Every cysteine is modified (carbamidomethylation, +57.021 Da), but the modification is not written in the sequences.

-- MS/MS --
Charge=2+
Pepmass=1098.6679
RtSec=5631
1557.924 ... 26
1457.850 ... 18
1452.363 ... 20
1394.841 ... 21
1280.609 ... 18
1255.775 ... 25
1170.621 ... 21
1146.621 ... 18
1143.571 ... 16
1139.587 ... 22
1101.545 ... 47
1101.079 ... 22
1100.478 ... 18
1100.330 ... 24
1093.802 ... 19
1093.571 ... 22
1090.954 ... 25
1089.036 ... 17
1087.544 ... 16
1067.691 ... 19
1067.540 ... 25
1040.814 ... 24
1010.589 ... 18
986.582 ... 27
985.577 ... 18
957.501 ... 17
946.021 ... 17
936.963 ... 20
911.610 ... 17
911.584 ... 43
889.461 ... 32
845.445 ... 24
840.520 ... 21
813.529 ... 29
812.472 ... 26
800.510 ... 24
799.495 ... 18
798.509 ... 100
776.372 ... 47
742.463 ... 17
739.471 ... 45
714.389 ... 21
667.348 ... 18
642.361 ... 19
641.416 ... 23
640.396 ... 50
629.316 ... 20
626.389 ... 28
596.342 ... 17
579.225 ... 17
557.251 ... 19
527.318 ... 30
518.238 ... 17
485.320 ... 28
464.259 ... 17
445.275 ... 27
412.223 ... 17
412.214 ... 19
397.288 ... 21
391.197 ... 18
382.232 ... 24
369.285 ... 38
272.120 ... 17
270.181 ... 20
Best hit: LIGISGVVTTSTGVLPQLSIIK
Est. probability: 90%
Could also be: none found
Modifications: none; Monoisotopic mass: 2195.3141 Da; Share of listed intensity explained: 28%; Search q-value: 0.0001; Measured neutral mass: 2195.321 Da; Order taken from the database: G3-I4, S5-V7, S11-T12, G13-V14, P16-K22
Peak labels: GVL internal 270.181, a4 369.285, b4 397.288, b7 640.396, b8 739.471, y7 798.509, b9 840.520, y8 911.584, y20++ 985.577, b11-H2O 1010.589, y10 1067.691, y12 1255.775, y14 1457.850

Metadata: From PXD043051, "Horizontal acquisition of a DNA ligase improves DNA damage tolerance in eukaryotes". Material from Adineta vaga was analysed. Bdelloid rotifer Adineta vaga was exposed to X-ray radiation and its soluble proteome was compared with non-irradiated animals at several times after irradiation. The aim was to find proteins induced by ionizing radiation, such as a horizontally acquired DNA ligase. Sample conditions: material: whole animal soluble protein extract. Protease: trypsin. Spectrometer: timsTOF Pro.